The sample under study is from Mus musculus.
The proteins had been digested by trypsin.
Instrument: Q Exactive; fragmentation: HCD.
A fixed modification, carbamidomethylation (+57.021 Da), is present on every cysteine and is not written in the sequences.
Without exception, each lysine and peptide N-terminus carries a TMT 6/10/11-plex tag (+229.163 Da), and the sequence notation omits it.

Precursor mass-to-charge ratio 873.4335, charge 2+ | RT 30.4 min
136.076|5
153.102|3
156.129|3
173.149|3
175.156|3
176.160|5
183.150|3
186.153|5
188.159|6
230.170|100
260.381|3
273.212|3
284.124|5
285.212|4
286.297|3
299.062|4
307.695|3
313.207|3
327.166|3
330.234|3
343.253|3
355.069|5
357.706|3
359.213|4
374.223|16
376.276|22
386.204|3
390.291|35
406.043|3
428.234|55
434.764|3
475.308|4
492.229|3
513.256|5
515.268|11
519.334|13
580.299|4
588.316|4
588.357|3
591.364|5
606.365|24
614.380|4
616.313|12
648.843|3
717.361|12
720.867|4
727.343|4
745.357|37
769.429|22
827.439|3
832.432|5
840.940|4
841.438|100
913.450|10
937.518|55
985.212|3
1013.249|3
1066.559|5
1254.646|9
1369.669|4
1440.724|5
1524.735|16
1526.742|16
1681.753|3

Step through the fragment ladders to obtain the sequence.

For precursor m/z 873.4335 and charge 2+: neutral mass 1744.852 Da.

y ions: C-terminus first, starting mass water plus a proton (19.018):
y1 376.276: +357.258 = K(+229.16)
y2 519.334: +143.058 = E(+14.02)
y3 606.365: +87.031 = S
y4 769.429: +163.064 = Y
y6 937.518: +168.089 = a gap, perhaps A + P
y7 1066.559: +129.041 = E
y9 1254.646: +188.087 = a gap, perhaps S + T
y10 1369.669: +115.023 = D
Between the last y ion and the whole peptide (MH+): 376.19 = M(+15.99) with the terminal +229.16

Result: M(+15.99)D{188.087}E{168.089}YSE(+14.02)K, incomplete where a mass is shown.

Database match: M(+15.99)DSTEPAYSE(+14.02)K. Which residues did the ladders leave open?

ST accounts for the 188.087 gap (calc. 188.080).
PA accounts for the 168.089 gap (calc. 168.090).
The peptide's calculated mass is 1744.860 Da.

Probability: 0.90
Ions assigned:
- y1, 376.276
- y2, 519.334
- y3, 606.365
- y4, 769.429
- y6, 937.518
- y7, 1066.559
- y9, 1254.646
- y10, 1369.669
- b2, 492.229
- y3-H2O, 588.357
- b2-CH4SO, 428.234
- b3-CH4SO, 515.268
- b4-CH4SO, 616.313
- b5-CH4SO, 745.357
- b7-CH4SO, 913.450
- prec-CH4SO++, 841.438
- imm Y, 136.076
- tag ion, 230.170